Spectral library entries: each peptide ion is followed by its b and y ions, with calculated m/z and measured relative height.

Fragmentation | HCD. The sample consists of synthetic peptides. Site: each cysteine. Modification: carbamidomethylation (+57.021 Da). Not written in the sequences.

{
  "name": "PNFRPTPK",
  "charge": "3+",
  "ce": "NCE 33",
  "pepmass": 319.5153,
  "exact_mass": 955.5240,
  "mz_values": [147.113, 212.103, 244.166, 258.140, 299.687, 306.666, 345.213, 357.190, 359.171, 373.221, 430.243, 442.266, 515.273, 713.373, 745.436],
  "intensity_values": [50, 25, 100, 22, 2, 8, 7, 9, 12, 11, 14, 10, 21, 10, 14],
  "assignment": ["y1", "b2", "y2", "b4(2+)", "y5(2+)", "b5(2+)", "y3", "b6(2+)", "b3", "y6(2+)", "y7(2+)", "y4", "b4", "b6", "y6"]
}

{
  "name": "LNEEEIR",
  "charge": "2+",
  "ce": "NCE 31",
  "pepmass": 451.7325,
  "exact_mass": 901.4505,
  "mz_values": [175.119, 228.134, 288.203, 417.246, 546.288, 675.331, 789.374],
  "intensity_values": [18, 19, 37, 30, 34, 82, 100],
  "assignment": ["y1", "b2", "y2", "y3", "y4", "y5", "y6"]
}

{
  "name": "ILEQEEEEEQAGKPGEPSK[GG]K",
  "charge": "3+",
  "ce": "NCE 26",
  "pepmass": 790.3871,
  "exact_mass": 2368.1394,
  "mz_values": [227.175, 356.218, 428.730, 484.277, 492.777, 521.288, 556.807, 573.336, 613.319, 620.836, 685.357, 742.362, 749.878, 814.400, 856.452, 878.921, 943.442, 1007.472, 1041.569, 1071.993, 1112.606, 1128.535, 1257.548, 1328.585],
  "intensity_values": [32, 7, 6, 3, 3, 5, 5, 13, 4, 5, 8, 2, 10, 13, 39, 36, 48, 36, 6, 100, 3, 20, 2, 2],
  "assignment": ["b2", "b3", "y7(2+)", "b4", "y8(2+)", "y9(2+)", "y10(2+)", "y4", "b5", "y11(2+)", "y12(2+)", "b6", "y13(2+)", "y14(2+)", "y7", "y15(2+)", "y16(2+)", "y17(2+)", "y9", "y18(2+)", "y10", "y19(2+)", "b10", "b11"]
}

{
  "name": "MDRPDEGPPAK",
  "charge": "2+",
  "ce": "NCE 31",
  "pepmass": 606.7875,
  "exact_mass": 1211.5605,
  "mz_values": [147.113, 218.150, 247.075, 315.203, 372.653, 401.163, 403.176, 412.255, 449.690, 469.277, 483.754, 498.216, 533.735, 541.267, 598.320, 615.255, 744.298, 801.320, 810.399, 898.372, 1066.462],
  "intensity_values": [30, 4, 3, 19, 1, 15, 17, 21, 41, 25, 45, 18, 1, 1, 29, 47, 24, 100, 18, 13, 35],
  "assignment": ["y1", "y2", "b2", "y3", "b6(2+)", "b7(2+)", "b3", "y4", "b8(2+)", "y5", "y9(2+)", "b9(2+)", "b10(2+)", "y10(2+)", "y6", "b5", "b6", "b7", "y8", "b8", "b10"]
}

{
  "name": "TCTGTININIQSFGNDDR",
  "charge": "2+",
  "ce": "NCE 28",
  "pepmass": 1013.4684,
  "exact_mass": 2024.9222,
  "mz_values": [175.119, 262.086, 290.146, 363.133, 405.173, 420.155, 519.216, 521.202, 576.237, 634.286, 723.306, 748.329, 753.371, 810.338, 861.413, 882.929, 938.396, 975.456, 1051.480, 1088.541, 1165.523, 1216.599, 1278.607, 1303.631, 1392.650, 1505.734, 1606.782, 1663.803, 1764.851],
  "intensity_values": [10, 29, 19, 9, 8, 8, 6, 11, 44, 10, 24, 12, 2, 65, 23, 10, 72, 6, 32, 12, 100, 3, 33, 2, 76, 16, 5, 6, 4],
  "assignment": ["y1", "b2", "y2", "b3", "y3", "b4", "y4", "b5", "y5", "b6", "y6", "b7", "y13(2+)", "y7", "b8", "y16(2+)", "y8", "b9", "y9", "b10", "y10", "b11", "y11", "b12", "y12", "y13", "y14", "y15", "y16"]
}

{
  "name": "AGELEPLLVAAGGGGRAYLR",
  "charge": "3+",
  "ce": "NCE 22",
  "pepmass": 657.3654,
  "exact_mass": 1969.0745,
  "mz_values": [129.066, 258.108, 371.193, 500.235, 524.786, 574.320, 630.862, 687.404, 735.931, 800.452, 856.994, 921.515, 922.524, 950.026],
  "intensity_values": [3, 11, 8, 20, 4, 5, 3, 1, 100, 33, 18, 2, 1, 2],
  "assignment": ["b2", "b3", "b4", "b5", "y11(2+)", "y12(2+)", "y13(2+)", "y14(2+)", "y15(2+)", "y16(2+)", "y17(2+)", "y18(2+)", "b9", "y19(2+)"]
}

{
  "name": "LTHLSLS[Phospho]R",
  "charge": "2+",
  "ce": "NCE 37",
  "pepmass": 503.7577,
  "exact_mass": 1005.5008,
  "mz_values": [175.119, 215.139, 352.198, 465.282, 655.317],
  "intensity_values": [55, 18, 100, 7, 5],
  "assignment": ["y1", "b2", "b3", "b4", "y5"]
}

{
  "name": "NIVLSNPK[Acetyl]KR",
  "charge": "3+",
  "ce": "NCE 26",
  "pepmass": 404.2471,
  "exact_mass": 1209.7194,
  "mz_values": [175.119, 228.134, 285.690, 303.214, 327.203, 342.711, 386.227, 442.769, 473.319, 492.303, 548.846, 570.372, 684.415, 771.447, 884.531],
  "intensity_values": [5, 14, 12, 3, 2, 8, 38, 70, 2, 100, 2, 30, 10, 41, 6],
  "assignment": ["y1", "b2", "y4(2+)", "y2", "b3", "y5(2+)", "y6(2+)", "y7(2+)", "y3", "y8(2+)", "y9(2+)", "y4", "y5", "y6", "y7"]
}

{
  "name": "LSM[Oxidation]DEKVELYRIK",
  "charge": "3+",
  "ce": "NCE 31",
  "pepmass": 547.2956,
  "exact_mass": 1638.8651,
  "mz_values": [147.113, 201.123, 260.197, 290.184, 346.726, 410.199, 411.248, 416.298, 460.782, 463.186, 474.721, 524.829, 579.361, 589.351, 592.228, 646.864, 690.845, 692.445, 720.382, 747.387, 763.898, 821.488, 920.556, 948.434, 1048.651],
  "intensity_values": [14, 48, 4, 2, 3, 1, 3, 3, 4, 2, 3, 5, 18, 13, 2, 23, 5, 15, 46, 3, 100, 18, 6, 3, 3],
  "assignment": ["y1", "b2", "y2", "y4(2+)", "y5(2+)", "b7(2+)", "y6(2+)", "y3", "y7(2+)", "b4", "b8(2+)", "y8(2+)", "y4", "y9(2+)", "b5", "y10(2+)", "b11(2+)", "y5", "y11(2+)", "b12(2+)", "y12(2+)", "y6", "y7", "b8", "y8"]
}

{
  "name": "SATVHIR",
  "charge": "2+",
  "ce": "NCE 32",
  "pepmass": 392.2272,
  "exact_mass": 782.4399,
  "mz_values": [159.076, 175.119, 260.124, 262.669, 288.203, 313.193, 348.711, 425.262, 524.330, 625.378, 696.415],
  "intensity_values": [31, 99, 10, 9, 28, 14, 6, 92, 100, 73, 6],
  "assignment": ["b2", "y1", "b3", "y4(2+)", "y2", "y5(2+)", "y6(2+)", "y3", "y4", "y5", "y6"]
}

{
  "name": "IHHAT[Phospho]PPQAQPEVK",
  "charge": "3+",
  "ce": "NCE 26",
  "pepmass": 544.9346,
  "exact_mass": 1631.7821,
  "mz_values": [147.113, 246.181, 251.150, 320.634, 388.209, 448.745, 459.246, 472.277, 481.716, 497.272, 517.234, 581.264, 600.335, 671.372, 691.827, 760.356, 799.431, 896.484, 993.536],
  "intensity_values": [34, 32, 20, 9, 14, 22, 11, 67, 25, 100, 21, 9, 17, 77, 18, 38, 25, 58, 12],
  "assignment": ["y1", "y2", "b2", "b5(2+)", "b3", "y8(2+)", "b4", "y4", "b8(2+)", "y9(2+)", "b9(2+)", "b10(2+)", "y5", "y6", "y12(2+)", "y13(2+)", "y7", "y8", "y9"]
}